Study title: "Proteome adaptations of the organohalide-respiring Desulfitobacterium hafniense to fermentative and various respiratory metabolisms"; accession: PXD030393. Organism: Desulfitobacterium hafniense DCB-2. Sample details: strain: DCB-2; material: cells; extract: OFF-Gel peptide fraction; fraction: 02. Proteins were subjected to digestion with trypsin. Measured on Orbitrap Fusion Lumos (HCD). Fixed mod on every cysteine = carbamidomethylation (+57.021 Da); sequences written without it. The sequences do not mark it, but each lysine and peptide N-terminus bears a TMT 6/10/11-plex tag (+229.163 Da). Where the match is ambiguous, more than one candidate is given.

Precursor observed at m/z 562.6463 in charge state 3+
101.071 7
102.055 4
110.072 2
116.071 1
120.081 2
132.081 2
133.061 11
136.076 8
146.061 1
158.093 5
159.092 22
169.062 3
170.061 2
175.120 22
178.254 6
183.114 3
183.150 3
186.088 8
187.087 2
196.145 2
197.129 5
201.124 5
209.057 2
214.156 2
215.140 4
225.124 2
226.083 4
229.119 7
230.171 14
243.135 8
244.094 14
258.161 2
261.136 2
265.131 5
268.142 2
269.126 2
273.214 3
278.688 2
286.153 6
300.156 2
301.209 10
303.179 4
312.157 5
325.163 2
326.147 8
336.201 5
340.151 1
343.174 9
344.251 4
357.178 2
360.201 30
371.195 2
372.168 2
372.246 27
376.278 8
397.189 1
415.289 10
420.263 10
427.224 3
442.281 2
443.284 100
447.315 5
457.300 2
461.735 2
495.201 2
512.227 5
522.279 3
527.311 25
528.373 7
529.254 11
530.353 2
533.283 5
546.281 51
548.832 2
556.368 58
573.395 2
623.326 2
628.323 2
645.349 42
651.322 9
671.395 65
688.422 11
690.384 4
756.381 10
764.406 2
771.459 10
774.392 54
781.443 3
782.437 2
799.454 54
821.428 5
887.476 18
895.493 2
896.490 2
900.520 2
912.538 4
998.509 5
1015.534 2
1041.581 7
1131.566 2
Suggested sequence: AAAIDQLEVWGQR
Confidence in the match: secure
Modifications: only the fixed ones; Calculated monoisotopic mass: 1684.9100 Da; Backbone bonds with an ion: 12 of 12; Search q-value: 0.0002; Protein: Signal recognition particle receptor FtsY (ftsY, B8FRM3); Taxon: Desulfitobacterium hafniense; Neutral mass: 1684.917 Da; Residues whose order the peaks leave open: none
Matched peaks: 175.120 is y1, 303.179 is y2, 360.201 is y3, 546.281 is y4, 645.349 is y5, 774.392 is y6, 887.476 is y7, 1015.534 is y8, 301.209 is b1, 372.246 is b2, 443.284 is b3, 556.368 is b4, 671.395 is b5, 799.454 is b6, 912.538 is b7, 1041.581 is b8, 158.093 is y1-NH3, 286.153 is y2-NH3, 343.174 is y3-NH3, 529.254 is y4-NH3, 265.131 is y4-NH3++, 628.323 is y5-NH3, 756.381 is y6-H2O, 998.509 is y8-NH3, 781.443 is b6-H2O, 273.214 is a1, 344.251 is a2, 415.289 is a3, 528.373 is a4, 771.459 is a6, 186.088 is GQ internal, 201.124 is ID-CO internal, 215.140 is LE-CO internal, 225.124 is LE-H2O internal, 229.119 is ID internal, 243.135 is LE internal, 244.094 is DQ internal, 300.156 is AID internal, 357.178 is IDQ internal, 371.195 is QLE internal, 372.168 is WGQ internal, 101.071 is imm. Q, 102.055 is imm. E, 159.092 is imm. W, 230.171 is cleaved tag